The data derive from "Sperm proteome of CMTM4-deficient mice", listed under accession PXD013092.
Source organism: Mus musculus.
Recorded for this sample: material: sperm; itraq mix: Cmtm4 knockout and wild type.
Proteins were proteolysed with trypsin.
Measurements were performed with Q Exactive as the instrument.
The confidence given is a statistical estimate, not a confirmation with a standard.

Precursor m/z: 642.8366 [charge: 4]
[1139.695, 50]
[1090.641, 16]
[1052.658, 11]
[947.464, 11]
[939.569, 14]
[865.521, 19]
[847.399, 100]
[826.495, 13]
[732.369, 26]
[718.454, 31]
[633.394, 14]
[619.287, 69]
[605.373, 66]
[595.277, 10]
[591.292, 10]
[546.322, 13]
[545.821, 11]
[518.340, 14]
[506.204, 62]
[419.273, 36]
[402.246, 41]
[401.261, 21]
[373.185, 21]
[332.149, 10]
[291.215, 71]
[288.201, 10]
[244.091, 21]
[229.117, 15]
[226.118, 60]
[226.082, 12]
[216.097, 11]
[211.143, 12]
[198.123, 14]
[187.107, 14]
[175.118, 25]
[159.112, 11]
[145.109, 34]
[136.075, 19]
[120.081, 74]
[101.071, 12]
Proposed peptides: {"[iTRAQ4plex]-DMDLIDVNEAFAPQFLSVQK[iTRAQ4plex]": "confident"}
Modifications: an iTRAQ 4-plex tag on the N-terminus and an iTRAQ 4-plex tag on K20
Formula: C110[13C]6H182N26[15N]2O35S
Precursor error: -0.5 ppm
Intensity explained: 82%
Protein match: 3-ketoacyl-CoA thiolase, mitochondrial (Acaa2, Q8BWT1)
Measured neutral mass: 2567.317 Da
Residues whose order the peaks leave open: D1-D3, V7-A12, P13-Q14
Annotation:
ion	m/z
y1 +K[iTRAQ4plex]	291.215
y2 +Q	419.273
y3 +V	518.340
y4 +S	605.373
y5 +L	718.454
y6 +F	865.521
y8 +PQ	1090.641
y8^2	545.821
b3 +[iTRAQ4plex]-DMD	506.204
b4 +L	619.287
b5 +I	732.369
b6 +D	847.399
y2-H2O	401.261
y2-NH3	402.246
a4	591.292
internal SV-CO	159.112
internal SV	187.107
internal PQ-CO	198.123
internal NE-CO	216.097
internal NE-H2O	226.082
internal PQ	226.118
internal DL	229.117
internal NE	244.091
internal PQF	373.185
immonium Q	101.071
immonium F	120.081
intact tag	145.109
y8^2 13C	546.322